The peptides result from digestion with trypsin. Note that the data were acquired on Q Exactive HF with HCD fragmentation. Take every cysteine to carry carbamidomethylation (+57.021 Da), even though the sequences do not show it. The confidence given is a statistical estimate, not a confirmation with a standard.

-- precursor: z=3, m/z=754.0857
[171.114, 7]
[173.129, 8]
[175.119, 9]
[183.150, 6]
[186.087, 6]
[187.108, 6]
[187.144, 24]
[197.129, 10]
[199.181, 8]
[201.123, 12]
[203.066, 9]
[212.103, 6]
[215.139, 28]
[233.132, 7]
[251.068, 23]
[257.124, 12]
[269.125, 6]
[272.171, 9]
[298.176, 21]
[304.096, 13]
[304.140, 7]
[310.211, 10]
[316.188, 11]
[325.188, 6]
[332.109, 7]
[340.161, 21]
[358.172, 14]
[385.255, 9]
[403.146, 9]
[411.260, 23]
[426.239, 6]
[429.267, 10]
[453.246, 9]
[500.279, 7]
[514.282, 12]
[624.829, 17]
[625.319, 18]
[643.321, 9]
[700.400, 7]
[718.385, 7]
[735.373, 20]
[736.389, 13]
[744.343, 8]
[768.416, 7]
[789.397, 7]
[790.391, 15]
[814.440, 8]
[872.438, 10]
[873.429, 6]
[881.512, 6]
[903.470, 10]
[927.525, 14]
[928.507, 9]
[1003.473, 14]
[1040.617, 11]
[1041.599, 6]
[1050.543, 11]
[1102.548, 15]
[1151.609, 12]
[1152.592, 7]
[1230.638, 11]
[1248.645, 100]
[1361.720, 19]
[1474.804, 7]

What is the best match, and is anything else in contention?
AGQTITLTIIPTFIFEHMVK
Match probability: 0.99

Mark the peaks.
* 257.12 = b3
* 298.18 = internal-TIT-H2O
* 316.19 = internal-TIT
* 340.16 = b4-H2O
* 358.17 = b4
* 429.27 = internal-TITL
* 453.25 = b5-H2O
* 514.28 = y4
* 624.83 = y10++
* 625.32 = y5-H2O
* 643.32 = y5
* 735.37 = internal-PTFIFE
* 768.42 = b8-H2O
* 790.39 = y6
* 881.51 = b9-H2O
* 903.47 = y7
* 1050.54 = y8
* 1151.61 = y9
* 1230.64 = y10-H2O
* 1248.65 = y10
* 1361.72 = y11
* 1474.80 = y12

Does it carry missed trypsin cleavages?
Zero.

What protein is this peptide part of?
PDZ domain-containing protein (pdam_00008402, A0A3M6TBF7, Pocillopora damicornis), residues 266 to 285; the same sequence is also encoded elsewhere (other genes: 1).

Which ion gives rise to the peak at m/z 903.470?
The m/z 903.470 peak is y7, meaning the last 7 residues (IFEHMVK), charge 1+.